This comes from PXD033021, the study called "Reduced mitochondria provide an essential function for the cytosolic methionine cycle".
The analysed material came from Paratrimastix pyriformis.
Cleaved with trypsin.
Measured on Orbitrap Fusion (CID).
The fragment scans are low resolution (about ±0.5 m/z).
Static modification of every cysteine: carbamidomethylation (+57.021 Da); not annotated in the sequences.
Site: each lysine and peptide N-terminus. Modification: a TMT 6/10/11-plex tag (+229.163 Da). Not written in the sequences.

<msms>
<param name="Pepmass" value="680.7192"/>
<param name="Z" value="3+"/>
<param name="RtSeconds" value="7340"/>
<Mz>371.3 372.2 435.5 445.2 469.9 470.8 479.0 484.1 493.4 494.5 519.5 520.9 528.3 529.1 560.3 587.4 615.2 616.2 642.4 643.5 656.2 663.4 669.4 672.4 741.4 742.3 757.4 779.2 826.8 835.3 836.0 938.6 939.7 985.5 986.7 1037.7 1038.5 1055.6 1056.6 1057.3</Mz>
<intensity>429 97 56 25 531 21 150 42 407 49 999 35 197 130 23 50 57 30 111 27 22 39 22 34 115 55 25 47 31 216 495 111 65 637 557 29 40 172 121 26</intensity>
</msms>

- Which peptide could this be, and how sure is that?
  #1 EAVLVQSVPMTDGIPVR (99%)

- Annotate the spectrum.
  371.3 y3; 372.2 y3 isotope; 479.0 b7^2+; 493.4 y9^2+; 519.5 b8-H2O^2+; 528.3 b8^2+; 642.4 b4 or b10^2+; 656.2 y6; 741.4 b5; 742.3 b5 isotope; 757.4 y7; 835.3 b14^2+; 938.6 b7-H2O; 939.7 b7-H2O isotope; 985.5 y9; 1037.7 b8-H2O; 1038.5 b8-NH3; 1055.6 b8; 1056.6 b8 isotope

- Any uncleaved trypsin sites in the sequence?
  The peptide contains none.

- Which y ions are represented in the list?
  y3, y6, y7 and y9.

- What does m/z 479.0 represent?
  m/z 479.0 = b7^2+; the first 7 residues (EAVLVQS), charge 2+.